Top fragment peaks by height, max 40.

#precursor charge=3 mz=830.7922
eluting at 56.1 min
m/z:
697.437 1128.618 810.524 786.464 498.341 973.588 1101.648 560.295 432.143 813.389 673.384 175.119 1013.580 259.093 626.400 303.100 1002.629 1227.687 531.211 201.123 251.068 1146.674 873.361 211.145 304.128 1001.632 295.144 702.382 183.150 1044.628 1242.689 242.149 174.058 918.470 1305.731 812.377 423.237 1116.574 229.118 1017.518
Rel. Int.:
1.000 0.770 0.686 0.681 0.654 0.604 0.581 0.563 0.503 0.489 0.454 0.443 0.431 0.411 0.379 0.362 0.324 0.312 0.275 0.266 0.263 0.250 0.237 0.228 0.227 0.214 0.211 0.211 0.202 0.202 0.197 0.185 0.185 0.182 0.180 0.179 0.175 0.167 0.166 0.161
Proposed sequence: IGIAFEAPTIATGFGAYLAQPILR (confidence 90%)
Modified residues: none
Theoretical neutral mass: 2489.3682 Da
Precursor error: -5.4 ppm
Measured neutral mass: 2489.355 Da
What each peak is:
m/z 175.119: y1
m/z 242.149: int. GIA
m/z 498.341: y4
m/z 626.400: y5
m/z 697.437: y6
m/z 702.382: b7
m/z 810.524: y7
m/z 973.588: y8
m/z 1013.580: b10
m/z 1044.628: y9
m/z 1101.648: y10
m/z 1242.689: b13
m/z 1305.731: y12

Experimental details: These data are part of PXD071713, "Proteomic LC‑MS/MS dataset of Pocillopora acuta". The biological source of the sample is Pocillopora acuta. Sample details: material: whole larvae (pool of 10); time: stage 4 settler. Enzyme used for proteolysis: trypsin. Spectra from Q Exactive HF, fragmentation method HCD.